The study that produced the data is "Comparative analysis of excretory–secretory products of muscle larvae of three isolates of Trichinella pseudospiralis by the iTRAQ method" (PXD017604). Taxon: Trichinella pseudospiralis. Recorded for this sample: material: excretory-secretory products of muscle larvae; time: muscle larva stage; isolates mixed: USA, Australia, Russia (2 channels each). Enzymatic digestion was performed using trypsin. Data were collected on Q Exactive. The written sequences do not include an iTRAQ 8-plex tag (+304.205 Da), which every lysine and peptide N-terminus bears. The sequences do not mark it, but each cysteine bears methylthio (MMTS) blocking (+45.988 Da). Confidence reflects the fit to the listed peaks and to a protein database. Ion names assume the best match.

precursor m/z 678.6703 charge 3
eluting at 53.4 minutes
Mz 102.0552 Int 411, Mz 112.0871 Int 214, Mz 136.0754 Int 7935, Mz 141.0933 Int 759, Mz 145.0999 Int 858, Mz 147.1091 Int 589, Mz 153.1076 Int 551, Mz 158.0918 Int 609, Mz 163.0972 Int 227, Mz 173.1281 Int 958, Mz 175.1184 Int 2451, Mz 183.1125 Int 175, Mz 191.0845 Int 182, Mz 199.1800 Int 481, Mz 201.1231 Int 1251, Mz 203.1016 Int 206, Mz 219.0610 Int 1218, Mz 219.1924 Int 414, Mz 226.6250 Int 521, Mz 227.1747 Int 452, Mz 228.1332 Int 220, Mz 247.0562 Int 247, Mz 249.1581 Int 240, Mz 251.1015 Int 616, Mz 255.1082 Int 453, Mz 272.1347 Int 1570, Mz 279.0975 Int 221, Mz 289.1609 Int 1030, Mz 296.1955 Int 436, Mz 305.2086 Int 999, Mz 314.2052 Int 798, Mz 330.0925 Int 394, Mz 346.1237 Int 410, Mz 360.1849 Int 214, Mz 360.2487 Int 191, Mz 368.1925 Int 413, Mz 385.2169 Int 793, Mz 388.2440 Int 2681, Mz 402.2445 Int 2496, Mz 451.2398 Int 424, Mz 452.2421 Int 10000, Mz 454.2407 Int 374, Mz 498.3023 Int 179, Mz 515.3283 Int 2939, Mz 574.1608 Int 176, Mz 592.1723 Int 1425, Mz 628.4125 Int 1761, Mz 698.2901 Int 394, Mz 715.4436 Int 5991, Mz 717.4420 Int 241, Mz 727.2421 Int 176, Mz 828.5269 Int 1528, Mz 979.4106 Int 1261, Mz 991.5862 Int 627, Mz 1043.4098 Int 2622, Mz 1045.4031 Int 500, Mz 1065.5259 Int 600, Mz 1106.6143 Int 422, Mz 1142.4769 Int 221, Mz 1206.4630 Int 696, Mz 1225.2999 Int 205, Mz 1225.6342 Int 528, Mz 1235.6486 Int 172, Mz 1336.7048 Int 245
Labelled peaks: [(102.0552, "Imm-E"), (112.0871, "Imm-R-NH3"), (136.0754, "Imm-Y"), (158.0918, "y1-NH3"), (173.1281, "int LS-CO"), (175.1184, "y1"), (183.1125, "int LS-H2O"), (199.1800, "int LI-CO"), (201.1231, "int LS"), (219.0610, "int PC-CO"), (227.1747, "int LI"), (228.1332, "int LN"), (247.0562, "int PC"), (251.1015, "int DY-CO"), (272.1347, "y2-NH3"), (279.0975, "int DY"), (289.1609, "y2"), (296.1955, "int LSL-H2O"), (305.2086, "cleaved tag"), (314.2052, "int LSL"), (346.1237, "int TED"), (385.2169, "y3-NH3"), (402.2445, "y3"), (452.2421, "b1"), (498.3023, "y4-NH3"), (515.3283, "y4"), (592.1723, "int PCTED"), (628.4125, "y5"), (698.2901, "b3"), (715.4436, "y6"), (828.5269, "y7"), (979.4106, "b6-CH4SO"), (991.5862, "y8"), (1043.4098, "b6"), (1106.6143, "y9"), (1142.4769, "b7-CH4SO"), (1206.4630, "b7"), (1235.6486, "y10"), (1336.7048, "y11")]
Rank 1: M[Oxidation]PCTEDYLSLILNR (0.99)
Mods: oxidation on M1 | Chemical formula: C80[13C]7H144N21[15N]O27S3 | Monoisotopic mass: 2032.9939 Da | Matched intensity: 82% | Bonds covered: 12 of 13 | Organism: Bos taurus | Order taken from the database: P2-C3